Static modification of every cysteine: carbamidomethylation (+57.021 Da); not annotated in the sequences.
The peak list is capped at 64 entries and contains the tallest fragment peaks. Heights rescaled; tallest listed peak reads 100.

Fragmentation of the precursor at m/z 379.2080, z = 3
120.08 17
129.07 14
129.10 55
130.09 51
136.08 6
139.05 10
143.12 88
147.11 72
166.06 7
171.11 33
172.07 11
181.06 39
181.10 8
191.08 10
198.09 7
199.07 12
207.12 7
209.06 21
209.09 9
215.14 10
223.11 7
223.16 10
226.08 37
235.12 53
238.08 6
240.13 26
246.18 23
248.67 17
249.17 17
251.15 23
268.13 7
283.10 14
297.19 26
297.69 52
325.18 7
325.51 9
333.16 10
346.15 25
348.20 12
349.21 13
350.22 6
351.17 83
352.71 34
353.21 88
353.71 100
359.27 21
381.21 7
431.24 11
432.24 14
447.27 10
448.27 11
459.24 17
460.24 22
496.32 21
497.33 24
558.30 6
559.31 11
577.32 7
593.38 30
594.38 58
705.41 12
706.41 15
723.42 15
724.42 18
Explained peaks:
147.11 → y1 +K
246.18 → y2 +V
359.27 → y3 +L
496.32 → y4 +H
248.67 → y4++
593.38 → y5 +P
297.19 → y5++
129.10 → y1-H2O
130.09 → y1-NH3
352.71 → y6-H2O++
226.08 → b2-H2O
283.10 → b3-H2O
348.20 → int. PHL
447.27 → int. PHLV
Peptide call: ENGLEPHLVK
ID confidence: confident, 99%
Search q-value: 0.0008 | Observed mass: 1134.602 Da

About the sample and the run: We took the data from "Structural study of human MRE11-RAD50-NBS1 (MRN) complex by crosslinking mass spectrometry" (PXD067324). Material from Homo sapiens was analysed. MRN (Expi293F) with 80 bp dsDNA, ATP and ATM crosslinked with BS3, SDS-PAGE, in-gel trypsin digestion, C18 StageTips; EASY-nLC 1200 55 cm C18 column, Orbitrap Exploris 480 DDA top10, stepped HCD; xiSEARCH crosslink search. Recorded for this sample: material: purified recombinant MRN complex with ATM and DNA; strain: Expi293F (expression host); treatment: BS3 crosslinking with 80 bp dsDNA, ATP and ATM; extract: in-gel trypsin digest. Proteins were digested with trypsin. Instrument for these spectra: Orbitrap Exploris 480. The peak lists were processed by MaxQuant, which moves fragments of known charge to their 1+ m/z.